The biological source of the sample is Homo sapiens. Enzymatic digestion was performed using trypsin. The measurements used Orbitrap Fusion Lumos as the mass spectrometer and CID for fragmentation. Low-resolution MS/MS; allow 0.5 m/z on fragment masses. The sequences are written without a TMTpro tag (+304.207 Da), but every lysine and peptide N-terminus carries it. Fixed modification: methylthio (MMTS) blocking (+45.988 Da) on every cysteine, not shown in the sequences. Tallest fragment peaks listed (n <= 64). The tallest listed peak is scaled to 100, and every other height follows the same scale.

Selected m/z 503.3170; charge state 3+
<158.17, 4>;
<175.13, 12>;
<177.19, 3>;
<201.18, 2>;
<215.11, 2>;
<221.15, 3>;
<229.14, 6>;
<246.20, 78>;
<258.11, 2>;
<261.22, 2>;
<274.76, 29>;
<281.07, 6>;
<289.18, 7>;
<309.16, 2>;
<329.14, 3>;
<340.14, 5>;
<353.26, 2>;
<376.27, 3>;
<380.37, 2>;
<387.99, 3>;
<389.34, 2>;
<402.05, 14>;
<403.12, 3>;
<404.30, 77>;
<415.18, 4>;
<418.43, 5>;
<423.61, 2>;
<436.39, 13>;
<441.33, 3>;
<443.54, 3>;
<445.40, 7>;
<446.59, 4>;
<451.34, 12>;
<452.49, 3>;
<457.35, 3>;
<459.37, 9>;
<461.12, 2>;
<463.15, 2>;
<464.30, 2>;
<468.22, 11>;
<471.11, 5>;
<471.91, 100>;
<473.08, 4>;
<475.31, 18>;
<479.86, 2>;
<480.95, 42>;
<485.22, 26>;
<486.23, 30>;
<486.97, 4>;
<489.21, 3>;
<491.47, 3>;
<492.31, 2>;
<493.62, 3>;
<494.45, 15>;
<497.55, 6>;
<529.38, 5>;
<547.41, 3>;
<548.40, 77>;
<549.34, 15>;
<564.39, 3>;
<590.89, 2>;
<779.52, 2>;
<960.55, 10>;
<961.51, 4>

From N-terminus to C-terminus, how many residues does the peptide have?
Number of residues: 9.

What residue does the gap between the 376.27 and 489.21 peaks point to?
The difference is 112.94, which corresponds to leucine or isoleucine (L/I), residue mass 113.08.

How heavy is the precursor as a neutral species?
Neutral mass: 1506.929 Da; formula: (m/z − 1.00728) × 3.

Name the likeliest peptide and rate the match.
ALVDVSAPK (prob. 0.99)

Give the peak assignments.
471.91 is b_7-H2O++; 548.40 is y_2; 480.95 is b_7++; 274.76 is y_2++; 549.34 is y_2 iso1; 402.05 is b_5++; 436.39 is b_6-H2O++; 451.34 is y_1; 960.55 is b_7; 961.51 is b_7 iso1; 376.27 is b_1; 489.21 is b_2; 452.49 is y_1 iso1

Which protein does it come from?
Protein AHNAK2 (AHNAK2, Q8IVF2), residues 1019 to 1027.